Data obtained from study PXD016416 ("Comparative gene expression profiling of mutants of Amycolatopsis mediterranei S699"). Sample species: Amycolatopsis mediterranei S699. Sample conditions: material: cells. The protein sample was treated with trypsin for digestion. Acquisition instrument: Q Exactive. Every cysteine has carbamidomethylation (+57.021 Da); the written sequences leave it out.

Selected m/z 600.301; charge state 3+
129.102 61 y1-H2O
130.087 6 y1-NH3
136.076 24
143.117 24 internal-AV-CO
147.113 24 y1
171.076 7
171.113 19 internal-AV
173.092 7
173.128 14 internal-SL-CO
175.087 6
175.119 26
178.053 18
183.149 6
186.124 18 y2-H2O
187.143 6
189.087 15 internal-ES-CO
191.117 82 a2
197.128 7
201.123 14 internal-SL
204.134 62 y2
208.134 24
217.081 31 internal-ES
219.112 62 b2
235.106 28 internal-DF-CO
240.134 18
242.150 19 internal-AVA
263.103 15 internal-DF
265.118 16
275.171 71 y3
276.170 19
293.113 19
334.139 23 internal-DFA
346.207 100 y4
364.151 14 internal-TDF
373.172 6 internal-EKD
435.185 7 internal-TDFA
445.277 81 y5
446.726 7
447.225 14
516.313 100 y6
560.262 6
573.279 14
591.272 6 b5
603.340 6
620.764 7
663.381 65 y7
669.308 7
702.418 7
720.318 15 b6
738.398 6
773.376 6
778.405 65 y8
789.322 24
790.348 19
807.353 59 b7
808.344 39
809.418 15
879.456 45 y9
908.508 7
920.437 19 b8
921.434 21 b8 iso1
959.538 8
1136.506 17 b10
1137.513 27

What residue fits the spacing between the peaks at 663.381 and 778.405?
Observed difference: 115.024. Matching residue: aspartate (D). Residue mass: 115.027.

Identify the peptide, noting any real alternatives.
1. FAEKDESLTDFAVAAGK, 99%